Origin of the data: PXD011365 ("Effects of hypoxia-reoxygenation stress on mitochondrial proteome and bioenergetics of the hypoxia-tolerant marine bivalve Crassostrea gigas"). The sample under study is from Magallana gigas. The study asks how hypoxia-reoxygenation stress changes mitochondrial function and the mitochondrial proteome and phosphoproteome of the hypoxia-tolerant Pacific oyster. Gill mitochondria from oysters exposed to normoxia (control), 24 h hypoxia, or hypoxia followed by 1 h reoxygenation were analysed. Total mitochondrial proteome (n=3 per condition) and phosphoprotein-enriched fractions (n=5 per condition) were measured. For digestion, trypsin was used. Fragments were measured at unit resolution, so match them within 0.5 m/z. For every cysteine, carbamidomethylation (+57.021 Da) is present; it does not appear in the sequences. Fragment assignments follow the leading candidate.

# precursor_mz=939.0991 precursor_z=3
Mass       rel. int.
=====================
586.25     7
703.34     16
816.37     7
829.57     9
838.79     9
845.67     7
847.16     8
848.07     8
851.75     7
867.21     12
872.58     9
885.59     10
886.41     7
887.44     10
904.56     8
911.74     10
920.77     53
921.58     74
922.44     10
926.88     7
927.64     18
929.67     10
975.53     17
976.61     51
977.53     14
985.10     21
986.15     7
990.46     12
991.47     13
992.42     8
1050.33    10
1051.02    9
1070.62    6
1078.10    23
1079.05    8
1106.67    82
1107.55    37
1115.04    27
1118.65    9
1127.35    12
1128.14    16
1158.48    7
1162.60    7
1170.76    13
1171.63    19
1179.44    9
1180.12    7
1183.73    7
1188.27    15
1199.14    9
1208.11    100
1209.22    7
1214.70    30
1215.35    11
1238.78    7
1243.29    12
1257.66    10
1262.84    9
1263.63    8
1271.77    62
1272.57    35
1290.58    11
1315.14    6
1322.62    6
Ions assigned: 586.25: b5-H2O | 847.16: b7 | 872.58: y16++ | 887.44: b15++ | 920.77: y17++ | 975.53: b8 | 985.10: y18++ | 1078.10: y19++ | 1106.67: y20++ | 1158.48: a10 | 1214.70: y22++ | 1271.77: y23++
Best candidate: CINSEGWQPNMILDDGGDATHLMLK [0.90]
Modified residues: only the fixed ones
Molecular formula: C119H187N33O40S3
Monoisotopic mass: 2814.2775 Da
Error: -0.7 ppm
Bonds covered: 8 of 24
Measured neutral mass: 2814.275 Da
Order taken from the database: C1-I2, S4-E5, N10-D15, G16-K25